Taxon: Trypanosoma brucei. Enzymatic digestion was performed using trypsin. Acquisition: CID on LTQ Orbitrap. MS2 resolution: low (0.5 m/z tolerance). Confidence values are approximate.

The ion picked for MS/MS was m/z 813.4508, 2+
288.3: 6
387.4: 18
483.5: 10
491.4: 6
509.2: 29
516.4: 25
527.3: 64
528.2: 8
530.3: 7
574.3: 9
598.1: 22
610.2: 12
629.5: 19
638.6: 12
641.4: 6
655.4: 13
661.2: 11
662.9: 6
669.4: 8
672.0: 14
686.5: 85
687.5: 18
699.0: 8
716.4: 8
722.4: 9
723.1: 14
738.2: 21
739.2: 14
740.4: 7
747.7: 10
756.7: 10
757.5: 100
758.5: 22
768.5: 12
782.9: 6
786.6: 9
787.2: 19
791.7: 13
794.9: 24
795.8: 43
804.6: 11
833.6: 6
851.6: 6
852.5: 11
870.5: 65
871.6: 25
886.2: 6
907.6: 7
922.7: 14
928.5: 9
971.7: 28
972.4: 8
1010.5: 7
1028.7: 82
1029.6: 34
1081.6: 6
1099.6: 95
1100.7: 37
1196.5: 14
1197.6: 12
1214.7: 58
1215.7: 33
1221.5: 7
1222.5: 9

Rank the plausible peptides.
(pyro)-QATKDAGTIAGLEVLR (high, 99%)

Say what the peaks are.
- y2, 288.3
- y3, 387.4
- b5-H2O, 509.2
- y4, 516.4
- b5, 527.3
- b5 M+1, 528.2
- b6, 598.1
- y5, 629.5
- b7, 655.4
- y6-NH3, 669.4
- y13++, 672.0
- y6, 686.5
- y6 M+1, 687.5
- y14++, 722.4
- y7, 757.5
- y7 M+1, 758.5
- precursor-H2O++, 804.6
- b9-H2O, 851.6
- b9-NH3 or y8-H2O, 852.5
- y8, 870.5
- y8 M+1, 871.6
- y9, 971.7
- y10-H2O, 1010.5
- y10, 1028.7
- y10 M+1, 1029.6
- y11-H2O, 1081.6
- y11, 1099.6
- y11 M+1, 1100.7
- y12, 1214.7
- y12 M+1, 1215.7
- b13-H2O, 1221.5
- b13-NH3, 1222.5